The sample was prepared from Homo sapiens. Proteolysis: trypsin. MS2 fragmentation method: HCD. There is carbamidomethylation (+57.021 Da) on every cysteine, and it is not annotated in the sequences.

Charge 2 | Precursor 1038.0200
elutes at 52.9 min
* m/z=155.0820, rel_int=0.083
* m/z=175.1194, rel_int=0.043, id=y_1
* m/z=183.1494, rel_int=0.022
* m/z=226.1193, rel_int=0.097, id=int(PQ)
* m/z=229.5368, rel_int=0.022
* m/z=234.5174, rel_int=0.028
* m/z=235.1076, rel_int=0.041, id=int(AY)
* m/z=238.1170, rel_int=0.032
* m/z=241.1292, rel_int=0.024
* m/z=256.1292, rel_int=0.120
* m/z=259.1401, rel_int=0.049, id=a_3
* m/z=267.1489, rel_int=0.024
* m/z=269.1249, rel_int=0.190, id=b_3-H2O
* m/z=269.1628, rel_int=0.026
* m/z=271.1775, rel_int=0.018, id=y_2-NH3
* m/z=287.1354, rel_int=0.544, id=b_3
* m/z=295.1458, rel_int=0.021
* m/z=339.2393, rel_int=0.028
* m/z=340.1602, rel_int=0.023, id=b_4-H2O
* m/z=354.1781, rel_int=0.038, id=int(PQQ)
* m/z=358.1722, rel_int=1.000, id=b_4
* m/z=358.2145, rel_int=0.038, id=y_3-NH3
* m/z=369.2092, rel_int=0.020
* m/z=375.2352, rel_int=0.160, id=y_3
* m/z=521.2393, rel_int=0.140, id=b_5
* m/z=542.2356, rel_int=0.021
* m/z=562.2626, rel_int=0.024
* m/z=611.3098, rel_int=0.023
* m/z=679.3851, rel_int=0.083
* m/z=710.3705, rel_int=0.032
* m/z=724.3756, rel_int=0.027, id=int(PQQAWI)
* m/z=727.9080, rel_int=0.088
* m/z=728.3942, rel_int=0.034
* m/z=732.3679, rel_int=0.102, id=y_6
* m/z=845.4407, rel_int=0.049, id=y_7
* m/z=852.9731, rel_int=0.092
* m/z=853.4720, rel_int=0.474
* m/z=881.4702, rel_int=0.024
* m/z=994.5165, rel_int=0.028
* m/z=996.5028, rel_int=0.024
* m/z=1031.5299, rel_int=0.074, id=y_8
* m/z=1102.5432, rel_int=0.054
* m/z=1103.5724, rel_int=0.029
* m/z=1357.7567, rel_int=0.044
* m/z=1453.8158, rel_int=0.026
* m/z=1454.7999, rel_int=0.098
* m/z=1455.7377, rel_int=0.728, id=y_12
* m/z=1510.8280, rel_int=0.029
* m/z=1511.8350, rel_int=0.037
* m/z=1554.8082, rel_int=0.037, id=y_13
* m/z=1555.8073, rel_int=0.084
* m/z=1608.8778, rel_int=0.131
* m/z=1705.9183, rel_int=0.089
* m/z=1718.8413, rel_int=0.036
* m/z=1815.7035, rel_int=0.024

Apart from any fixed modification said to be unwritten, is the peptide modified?
Yes (carbamylation on the N-terminus).

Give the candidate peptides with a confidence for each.
(carb)-GSVAYVPQQAWIQNDSLR
Probability correct: 99%

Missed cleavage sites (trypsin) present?
No missed sites.

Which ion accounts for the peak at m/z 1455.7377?
Ion y_12 is the peak at m/z 1455.7377: the last 12 residues (PQQAWIQNDSLR), charge 1+.